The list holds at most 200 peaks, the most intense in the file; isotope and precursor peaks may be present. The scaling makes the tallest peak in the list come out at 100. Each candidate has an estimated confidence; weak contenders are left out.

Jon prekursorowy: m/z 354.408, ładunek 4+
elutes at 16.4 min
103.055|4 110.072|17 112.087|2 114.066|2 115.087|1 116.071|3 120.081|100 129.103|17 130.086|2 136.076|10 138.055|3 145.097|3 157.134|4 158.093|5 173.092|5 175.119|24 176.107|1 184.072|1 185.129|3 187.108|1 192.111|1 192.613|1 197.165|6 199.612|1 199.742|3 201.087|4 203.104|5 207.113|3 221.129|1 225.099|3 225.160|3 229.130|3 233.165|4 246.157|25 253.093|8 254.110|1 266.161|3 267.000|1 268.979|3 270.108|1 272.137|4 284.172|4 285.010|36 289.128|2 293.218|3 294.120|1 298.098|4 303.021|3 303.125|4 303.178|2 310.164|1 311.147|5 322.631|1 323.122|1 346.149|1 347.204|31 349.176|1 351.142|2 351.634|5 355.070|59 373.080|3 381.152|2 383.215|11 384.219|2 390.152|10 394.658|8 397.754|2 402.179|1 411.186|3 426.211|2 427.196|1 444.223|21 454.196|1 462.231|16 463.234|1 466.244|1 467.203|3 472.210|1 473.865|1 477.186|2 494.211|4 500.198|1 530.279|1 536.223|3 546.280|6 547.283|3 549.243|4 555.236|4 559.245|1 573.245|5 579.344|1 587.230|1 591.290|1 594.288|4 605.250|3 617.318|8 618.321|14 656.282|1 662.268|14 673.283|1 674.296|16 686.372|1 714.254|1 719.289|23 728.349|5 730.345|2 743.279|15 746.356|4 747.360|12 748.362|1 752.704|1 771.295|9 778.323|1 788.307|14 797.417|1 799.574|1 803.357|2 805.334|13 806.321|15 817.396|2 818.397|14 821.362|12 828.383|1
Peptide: DHHSQGGSFDTAR
Estimated probability: 99%
Molecular formula: C57H83N21O22
Theoretical neutral mass: 1413.6022 Da
Explained intensity: 47%
Order not shown by the fragments: D1-H2
Peak identities: 110.07 immonium H, 112.09 immonium R-NH3, 120.08 immonium F, 145.10 int. TA-CO, 158.09 y1-NH3, 173.09 int. TA, 175.12 y1, 225.10 a2, 229.13 y2-NH3, 246.16 y2, 253.09 b2, 294.12 b5-H2O++, 303.13 b5++, 322.63 b6-H2O++, 323.12 b6-NH3++, 347.20 y3, 351.14 b7-H2O++, 351.63 b7-NH3++, 390.15 b3, 394.66 b8-H2O++, 444.22 y4-H2O, 462.23 y4, 463.23 y4 M+1, 472.21 precursor+++, 477.19 b4, 573.25 y11-NH3++, 587.23 b5-H2O, 591.29 y5-H2O, 605.25 b5, 662.27 b6, 719.29 b7, 778.32 a8, 788.31 b8-H2O, 806.32 b8
Probable second peptide in the scan: KLAEAYHAR, charge 3, m/z 353.53; its peaks: 383.22 y3, 546.28 y4, 617.32 y5, 746.36 y6, 817.40 y7

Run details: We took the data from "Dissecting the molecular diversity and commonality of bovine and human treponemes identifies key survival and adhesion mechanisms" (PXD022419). The peptides come from proteins digested with trypsin. Instrument for these spectra: Q Exactive.